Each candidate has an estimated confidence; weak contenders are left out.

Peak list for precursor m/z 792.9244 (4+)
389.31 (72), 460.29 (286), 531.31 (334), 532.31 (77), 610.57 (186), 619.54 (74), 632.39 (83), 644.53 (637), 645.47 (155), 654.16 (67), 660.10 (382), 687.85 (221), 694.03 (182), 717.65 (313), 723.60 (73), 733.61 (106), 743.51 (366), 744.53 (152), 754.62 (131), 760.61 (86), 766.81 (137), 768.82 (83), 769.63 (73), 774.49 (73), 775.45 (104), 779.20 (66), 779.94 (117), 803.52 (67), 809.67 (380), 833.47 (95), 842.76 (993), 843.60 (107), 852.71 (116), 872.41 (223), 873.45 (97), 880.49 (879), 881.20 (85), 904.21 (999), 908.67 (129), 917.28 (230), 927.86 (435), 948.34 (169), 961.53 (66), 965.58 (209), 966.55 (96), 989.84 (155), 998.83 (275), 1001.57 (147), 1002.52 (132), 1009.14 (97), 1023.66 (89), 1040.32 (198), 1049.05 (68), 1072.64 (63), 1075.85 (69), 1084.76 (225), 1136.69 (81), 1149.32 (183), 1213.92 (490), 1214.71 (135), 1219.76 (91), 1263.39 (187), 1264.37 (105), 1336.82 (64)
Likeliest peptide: VPTPDVSLVDLTVEAEKTTTAEEVIAALEK
Certainty: very high
Modifications: none; Formula: C139H234N32O51; Monoisotopic mass: 3167.6701 Da; Explained intensity: 44%; Backbone bonds with an ion: 19 of 29; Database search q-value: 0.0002
Ions assigned:
- y3, 389.31
- y4, 460.29
- y5, 531.31
- y6, 644.53
- y7, 743.51
- y8, 872.41
- y9, 1001.57
- y10, 1072.64
- y16(2+), 852.71
- y17(2+), 917.28
- y21(3+), 754.62
- b8, 809.67
- b10, 1023.66
- b11, 1136.69
- b12(2+), 619.54
- b13, 1336.82
- b15(2+), 768.82
- b16(2+), 833.47
- b18(2+), 948.34
- b19(2+), 998.83
- b20(2+), 1049.05
- b21(2+), 1084.76
- b22(2+), 1149.32
- b23(2+), 1213.92
- b24(2+), 1263.39
- b12-H2O, 1219.76
- y5+i, 532.31
- y6+i, 645.47
- y7+i, 744.53
- y8+i, 873.45

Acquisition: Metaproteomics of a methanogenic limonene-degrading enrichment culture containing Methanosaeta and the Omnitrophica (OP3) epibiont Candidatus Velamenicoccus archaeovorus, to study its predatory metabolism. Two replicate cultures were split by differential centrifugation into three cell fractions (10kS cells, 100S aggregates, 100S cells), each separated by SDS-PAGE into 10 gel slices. Recorded for this sample: run type: fraction series; organism: Methanosaeta and Candidatus Velamenicoccus archaeovorus (enrichment culture); material: cells; medium: methanogenic medium with limonene as carbon source; extract: 10 000 S pellet (10kS cells); fraction: gel slice 01. Peptides were produced with trypsin as the protease. Precursors were fragmented using CID; instrument: LTQ Orbitrap Velos. Fragment tolerance: 0.5 m/z.